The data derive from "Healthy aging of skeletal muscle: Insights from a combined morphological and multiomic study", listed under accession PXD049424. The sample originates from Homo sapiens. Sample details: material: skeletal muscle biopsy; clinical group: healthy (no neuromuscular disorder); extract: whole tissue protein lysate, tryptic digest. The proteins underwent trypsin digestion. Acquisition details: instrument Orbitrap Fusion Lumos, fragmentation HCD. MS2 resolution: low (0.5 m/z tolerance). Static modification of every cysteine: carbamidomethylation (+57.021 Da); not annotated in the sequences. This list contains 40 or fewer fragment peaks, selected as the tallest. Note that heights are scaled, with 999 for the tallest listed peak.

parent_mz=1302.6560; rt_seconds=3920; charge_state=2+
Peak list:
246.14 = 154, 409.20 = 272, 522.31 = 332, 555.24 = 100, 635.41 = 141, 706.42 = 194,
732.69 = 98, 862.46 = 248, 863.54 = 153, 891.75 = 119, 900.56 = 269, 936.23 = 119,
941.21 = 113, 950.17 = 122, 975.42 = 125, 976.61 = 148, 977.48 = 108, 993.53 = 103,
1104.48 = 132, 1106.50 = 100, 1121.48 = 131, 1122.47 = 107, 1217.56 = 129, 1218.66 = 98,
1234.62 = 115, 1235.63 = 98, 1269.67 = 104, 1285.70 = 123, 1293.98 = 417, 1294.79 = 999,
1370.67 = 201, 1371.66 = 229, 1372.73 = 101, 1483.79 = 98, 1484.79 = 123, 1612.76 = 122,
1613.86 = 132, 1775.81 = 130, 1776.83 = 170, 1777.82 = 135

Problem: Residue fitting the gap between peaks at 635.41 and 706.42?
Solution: Gap: 71.01 | Match: alanine (A) | Residue mass: 71.04

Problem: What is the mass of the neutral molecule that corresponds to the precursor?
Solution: First m/z − 1.00728, then × 2: 2603.297 Da.

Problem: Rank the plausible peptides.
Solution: QLENSEKYEITYEDGVAILYVK
Reliability: very high, 99%

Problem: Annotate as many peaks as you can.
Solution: y2 246.14, y3 409.20, y4 522.31, b5-NH3 555.24, y5 635.41, y6 706.42, y8 862.46, y8 isotope 863.54, b15 2+ 900.56, b16 2+ 950.17, b8-NH3 975.42, y9 977.48, b9-NH3 1104.48, y10 1106.50, b9 1121.48, b9 isotope 1122.47, b10-NH3 1217.56, b10-NH3 isotope 1218.66, b10 1234.62, b10 isotope 1235.63, y11 1269.67, parent-H2O 2+ 1293.98, y12 1370.67, y13 1483.79, y14 1612.76, y14 isotope 1613.86, y15 1775.81, y15 isotope 1776.83

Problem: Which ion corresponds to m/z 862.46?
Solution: m/z 862.46 is identified as y8, representing the last 8 residues (GVAILYVK), charge 1+.

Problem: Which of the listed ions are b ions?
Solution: b9, b10, b15 and b16.